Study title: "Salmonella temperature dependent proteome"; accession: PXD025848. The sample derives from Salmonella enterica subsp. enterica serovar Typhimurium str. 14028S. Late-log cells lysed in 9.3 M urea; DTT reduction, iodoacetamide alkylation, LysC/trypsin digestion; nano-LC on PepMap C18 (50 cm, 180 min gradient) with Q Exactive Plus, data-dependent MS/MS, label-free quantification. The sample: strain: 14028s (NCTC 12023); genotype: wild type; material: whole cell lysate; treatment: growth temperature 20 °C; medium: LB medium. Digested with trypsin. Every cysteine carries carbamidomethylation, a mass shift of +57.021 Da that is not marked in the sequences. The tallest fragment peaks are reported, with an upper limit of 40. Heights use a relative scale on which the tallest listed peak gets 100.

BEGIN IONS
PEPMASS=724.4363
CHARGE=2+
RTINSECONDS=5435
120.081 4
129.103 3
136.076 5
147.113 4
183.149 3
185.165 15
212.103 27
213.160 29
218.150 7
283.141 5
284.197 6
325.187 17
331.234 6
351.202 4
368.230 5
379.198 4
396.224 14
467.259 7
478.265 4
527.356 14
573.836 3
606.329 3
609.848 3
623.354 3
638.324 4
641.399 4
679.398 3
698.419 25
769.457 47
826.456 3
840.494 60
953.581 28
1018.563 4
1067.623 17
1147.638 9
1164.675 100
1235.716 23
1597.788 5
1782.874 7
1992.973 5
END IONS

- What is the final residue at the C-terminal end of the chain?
  Lysine, K.

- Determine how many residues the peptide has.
  15 residues in total.

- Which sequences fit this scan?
  VLAPNLAAGNPVLAK
Confidence: 99%

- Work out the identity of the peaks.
  y1 at 147.113, y2 at 218.150, y3 at 331.234, y5 at 527.356, y6 at 641.399, y7 at 698.419, y8 at 769.457, y9 at 840.494, y10 at 953.581, y11 at 1067.623, y12 at 1164.675, y13 at 1235.716, b2 at 213.160, b3 at 284.197, b11 at 1018.563, y1-H2O at 129.103, y12-NH3 at 1147.638, y13-NH3++ at 609.848, b5-NH3 at 478.265, a2 at 185.165, internal-PN at 212.103, internal-APN at 283.141, internal-PNL at 325.187, internal-LAPN at 396.224, internal-PNLAA at 467.259

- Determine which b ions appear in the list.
  b2, b3 and b11.

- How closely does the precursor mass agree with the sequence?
  Compared with the calculated m/z (724.4352), the error amounts to +1.5 ppm.